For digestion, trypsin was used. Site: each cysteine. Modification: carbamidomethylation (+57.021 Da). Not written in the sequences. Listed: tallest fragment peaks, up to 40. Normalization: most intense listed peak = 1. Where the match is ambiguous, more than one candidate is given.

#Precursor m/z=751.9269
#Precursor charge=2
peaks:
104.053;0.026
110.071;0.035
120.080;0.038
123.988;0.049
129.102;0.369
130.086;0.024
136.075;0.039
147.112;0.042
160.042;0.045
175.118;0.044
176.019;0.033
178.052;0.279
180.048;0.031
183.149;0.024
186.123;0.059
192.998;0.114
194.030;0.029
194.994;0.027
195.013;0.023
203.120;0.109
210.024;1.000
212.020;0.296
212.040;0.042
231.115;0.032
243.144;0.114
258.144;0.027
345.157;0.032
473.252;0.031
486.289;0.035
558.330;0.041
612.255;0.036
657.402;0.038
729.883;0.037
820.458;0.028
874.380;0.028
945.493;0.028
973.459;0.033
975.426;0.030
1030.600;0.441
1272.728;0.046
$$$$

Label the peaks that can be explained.
y1 at 175.12; y5 at 558.33; y6 at 657.40; y7 at 820.46; y9 at 1030.60; y12 at 1272.73; b2 at 231.12; b4 at 345.16; b5 at 473.25; a2 at 203.12; internal GGK at 243.14; imm(M) at 104.05; imm(Y) at 136.08

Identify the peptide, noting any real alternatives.
MVGGKPLYVALAQR
How sure: 99%
Alternative assignments: nothing close

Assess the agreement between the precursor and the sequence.
The calculated m/z comes out at 751.9292, for an error of -3.1 ppm.